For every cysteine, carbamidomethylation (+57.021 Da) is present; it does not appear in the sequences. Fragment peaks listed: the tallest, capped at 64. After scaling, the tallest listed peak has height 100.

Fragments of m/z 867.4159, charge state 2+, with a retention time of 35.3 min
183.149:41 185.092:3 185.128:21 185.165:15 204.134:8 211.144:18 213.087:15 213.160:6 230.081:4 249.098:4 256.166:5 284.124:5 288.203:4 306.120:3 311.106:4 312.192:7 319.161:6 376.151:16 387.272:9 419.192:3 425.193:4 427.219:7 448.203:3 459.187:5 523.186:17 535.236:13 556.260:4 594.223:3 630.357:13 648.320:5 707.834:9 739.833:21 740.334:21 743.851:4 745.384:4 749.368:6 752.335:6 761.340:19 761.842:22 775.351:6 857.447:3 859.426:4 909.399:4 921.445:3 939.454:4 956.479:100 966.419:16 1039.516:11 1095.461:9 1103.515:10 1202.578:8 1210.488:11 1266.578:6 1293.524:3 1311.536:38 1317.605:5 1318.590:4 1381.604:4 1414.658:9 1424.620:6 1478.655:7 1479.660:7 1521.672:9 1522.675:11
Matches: {"VIPITDEGCTLSEDGK": "high, 99%"}
PTMs: only the fixed ones
Backbone bonds with an ion: 13 of 15
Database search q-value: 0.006
From protein: Putative phosphate metabolism protein (CTHT_0037950, G0S887)
Location: 840-855
Taxon: Chaetomium thermophilum
Order not fixed by the main ion series: V1-I2, G15-K16
Identified fragments: 1311.536 = y12 | 761.842 = y14 2+ M+1 | 761.340 = y14 2+ | 966.419 = y9 | 185.165 = a2 | 535.236 = y5 | 1522.675 = y14 M+1 | 1210.488 = y11 | 1521.672 = y14 | 1095.461 = y10 | 204.134 = y2 | 312.192 = internal PIT | 427.219 = internal PITD | 319.161 = y3 | 1424.620 = y13 | 213.160 = b2 | 752.335 = y14-H2O 2+ | 749.368 = y7 | 648.320 = y6 | 556.260 = internal PITDE | 909.399 = y8 | 1293.524 = y12-H2O | 448.203 = y4
Apparently also in the isolation window: IAAPDYM(ox)PNDQDVLR/2 at m/z 867.41, with 185.128 = b2 | 256.166 = b3 | 288.203 = y2 | 387.272 = y3 | 630.357 = y5 | 745.384 = y6 | 859.426 = y7 | 956.479 = y8 | 1103.515 = y9 | 1266.578 = y10 | 1381.604 = y11 | 1478.655 = y12

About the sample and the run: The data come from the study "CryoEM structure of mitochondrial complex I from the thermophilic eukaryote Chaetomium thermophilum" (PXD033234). Species: Thermochaetoides thermophila. Conditions of this sample: material: purified mitochondrial complex I. Peptides were produced with trypsin as the protease. MS2 spectra: HCD, acquired on Orbitrap Fusion Lumos.